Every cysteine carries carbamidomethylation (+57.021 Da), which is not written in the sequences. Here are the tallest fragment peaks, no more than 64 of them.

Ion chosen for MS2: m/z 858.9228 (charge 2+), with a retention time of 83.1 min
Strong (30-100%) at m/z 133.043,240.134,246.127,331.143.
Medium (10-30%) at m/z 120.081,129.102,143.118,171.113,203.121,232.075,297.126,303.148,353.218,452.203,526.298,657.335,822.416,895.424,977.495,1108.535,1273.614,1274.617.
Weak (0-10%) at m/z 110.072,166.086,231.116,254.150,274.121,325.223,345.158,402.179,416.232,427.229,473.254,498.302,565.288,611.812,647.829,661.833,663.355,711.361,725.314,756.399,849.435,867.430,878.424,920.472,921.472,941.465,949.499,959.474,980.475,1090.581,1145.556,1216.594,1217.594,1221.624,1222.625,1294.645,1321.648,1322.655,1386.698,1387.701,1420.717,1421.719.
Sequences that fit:
1) VACIGAWHPSK[GG]VMF	0.99
Mods: a diglycine remnant of ubiquitin on K11 | Chemical formula: C78H117N21O19S2 | Error: +2.0 ppm | Share of listed intensity explained: 62% | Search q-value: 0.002 | Source protein: 60s ribosomal protein l3 (A0A0F7SSD0) | Location: 250-263 | Species: Phaffia rhodozyma | Precursor neutral mass: 1715.831 Da | Peptide ends: one end was not made by the enzyme | Order taken from the database: V1-A2, P9-K11
Ion assignments:
Imm-H: 110.072
Imm-F: 120.081
Imm-C(cam): 133.043
a2: 143.118
y1: 166.086
b2: 171.113
y2: 297.126
a3: 303.148
b3: 331.143
int(ACI): 345.158
int(ACIG): 402.179
int(PSK[GG]): 427.229
int(GAWH): 452.203
int(K[GG]VM): 473.254
int(PSK[GG]V): 526.298
int(PSK[GG]VM): 657.335
y6: 822.416
a8: 867.430
b8: 895.424
y7-H2O: 941.465
y7: 959.474
y8: 1145.556
y9: 1216.594
y9 isotope: 1217.594
y10: 1273.614
y10 isotope: 1274.617
b11: 1321.648
b11 isotope: 1322.655
y11: 1386.698
y11 isotope: 1387.701
b12: 1420.717
b12 isotope: 1421.719

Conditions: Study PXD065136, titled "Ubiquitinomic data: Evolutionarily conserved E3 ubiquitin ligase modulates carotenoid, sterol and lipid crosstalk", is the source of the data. Organism of origin: Phaffia rhodozyma. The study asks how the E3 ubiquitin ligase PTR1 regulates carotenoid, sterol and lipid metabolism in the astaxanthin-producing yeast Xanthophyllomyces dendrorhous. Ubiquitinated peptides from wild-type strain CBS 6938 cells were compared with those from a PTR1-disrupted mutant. The sample: strain: CBS 6938; material: cells; time: 12 h culture; extract: K-ε-GG ubiquitin remnant peptide enrichment. Proteolysis was carried out with trypsin. Fragmentation by HCD; spectra measured on Q Exactive HF-X.